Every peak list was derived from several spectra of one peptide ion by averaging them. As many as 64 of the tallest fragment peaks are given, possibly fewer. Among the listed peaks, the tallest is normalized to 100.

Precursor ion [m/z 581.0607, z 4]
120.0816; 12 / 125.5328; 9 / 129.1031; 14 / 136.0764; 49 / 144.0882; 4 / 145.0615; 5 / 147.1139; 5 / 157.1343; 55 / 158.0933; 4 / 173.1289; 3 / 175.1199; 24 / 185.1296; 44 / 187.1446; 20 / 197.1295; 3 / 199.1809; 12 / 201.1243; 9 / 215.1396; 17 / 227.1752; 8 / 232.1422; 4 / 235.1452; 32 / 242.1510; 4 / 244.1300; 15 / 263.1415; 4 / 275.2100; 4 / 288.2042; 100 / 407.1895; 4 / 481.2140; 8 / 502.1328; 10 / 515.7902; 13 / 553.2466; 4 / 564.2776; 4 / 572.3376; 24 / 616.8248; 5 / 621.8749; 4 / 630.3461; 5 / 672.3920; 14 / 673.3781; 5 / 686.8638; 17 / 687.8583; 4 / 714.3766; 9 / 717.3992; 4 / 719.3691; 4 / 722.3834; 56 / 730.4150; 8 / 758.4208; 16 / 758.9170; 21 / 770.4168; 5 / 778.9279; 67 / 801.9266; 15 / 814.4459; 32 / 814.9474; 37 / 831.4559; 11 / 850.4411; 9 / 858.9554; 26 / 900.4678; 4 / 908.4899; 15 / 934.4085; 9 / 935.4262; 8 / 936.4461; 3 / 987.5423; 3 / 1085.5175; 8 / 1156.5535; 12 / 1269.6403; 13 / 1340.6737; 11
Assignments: {"imm. Y": 136.0764, "y1-NH3": 158.0933, "y1": 175.1199, "a2": 235.1452, "internal SGV": 244.1300, "b2": 263.1415, "b4": 407.1895, "y9++": 515.7902, "y10++": 572.3376, "y11++": 621.8749, "y12++": 672.3920, "b20+++": 673.3781, "b7": 719.3691, "y6": 730.4150, "y14++": 758.4208, "y14++ isotope": 758.9170, "y15++": 801.9266, "y16-NH3++": 850.4411, "y16++": 858.9554, "y17++": 908.4899}
Peptide: VYSGVVNSGDTVLNSVKAARER (high, 99%)
PTMs: none
Molecular formula: C98H165N31O34
Bond coverage: 13 of 21
From protein: Elongation factor G (fusA, P0A6M8)
Residues: 338-359

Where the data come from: This sample is of Escherichia coli origin. The fragments were produced by HCD.